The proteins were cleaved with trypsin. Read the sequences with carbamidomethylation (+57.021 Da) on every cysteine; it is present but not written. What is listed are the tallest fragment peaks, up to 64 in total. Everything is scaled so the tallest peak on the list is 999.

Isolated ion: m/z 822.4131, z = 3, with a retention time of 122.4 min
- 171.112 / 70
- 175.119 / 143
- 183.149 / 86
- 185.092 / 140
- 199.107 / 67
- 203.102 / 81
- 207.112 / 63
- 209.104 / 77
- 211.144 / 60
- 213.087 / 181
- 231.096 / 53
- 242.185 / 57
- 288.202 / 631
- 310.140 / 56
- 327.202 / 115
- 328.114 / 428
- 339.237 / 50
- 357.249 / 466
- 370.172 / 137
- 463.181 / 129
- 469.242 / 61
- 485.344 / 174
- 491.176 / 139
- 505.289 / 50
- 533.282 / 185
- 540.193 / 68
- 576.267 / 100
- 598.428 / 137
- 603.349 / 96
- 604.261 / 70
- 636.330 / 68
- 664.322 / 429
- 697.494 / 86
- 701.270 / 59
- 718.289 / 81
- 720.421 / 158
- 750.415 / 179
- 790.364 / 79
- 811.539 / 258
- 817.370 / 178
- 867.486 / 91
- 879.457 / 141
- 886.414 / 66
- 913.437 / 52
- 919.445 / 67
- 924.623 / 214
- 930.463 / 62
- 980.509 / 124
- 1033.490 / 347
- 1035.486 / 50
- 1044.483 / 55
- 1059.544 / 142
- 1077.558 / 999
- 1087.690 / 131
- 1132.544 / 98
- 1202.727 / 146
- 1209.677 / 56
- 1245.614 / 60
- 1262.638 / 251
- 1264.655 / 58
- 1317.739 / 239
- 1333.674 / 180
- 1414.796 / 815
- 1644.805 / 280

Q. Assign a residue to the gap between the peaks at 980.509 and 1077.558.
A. The difference is 97.049, which corresponds to proline (P), residue mass 97.053.

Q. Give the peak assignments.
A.
| m/z | ion |
|---|---|
| 1077.56 | y9+ |
| 288.20 | y2+ |
| 664.32 | b7+ |
| 1033.49 | b11+ |
| 1262.64 | y11+ |
| 533.28 | b6+ |
| 1333.67 | y12+ |
| 750.42 | y6+ |
| 175.12 | y1+ |
| 1059.54 | y9-H2O+ |
| 879.46 | y7+ |
| 370.17 | int. PTGN |
| 980.51 | y8+ |
| 576.27 | int. PTEFT |
| 603.35 | y5+ |
| 209.10 | b2+ |
| 636.33 | a7+ |
| 919.45 | b10+ |
| 469.24 | int. PTGNV |
| 1245.61 | y11-NH3+ |
| 505.29 | a6+ |

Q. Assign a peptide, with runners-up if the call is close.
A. AHGPGIMPTGNVAGQPTEFTVDIR
Certainty: 99%
Likely also present: ETPDDYLNVLKPIK (2+), giving b2+ 231.10, y3+ 357.25, y4+ 485.34, y5+ 598.43, y6+ 697.49, y7+ 811.54, y8+ 924.62, y9+ 1087.69, y11+ 1317.74, y12+ 1414.80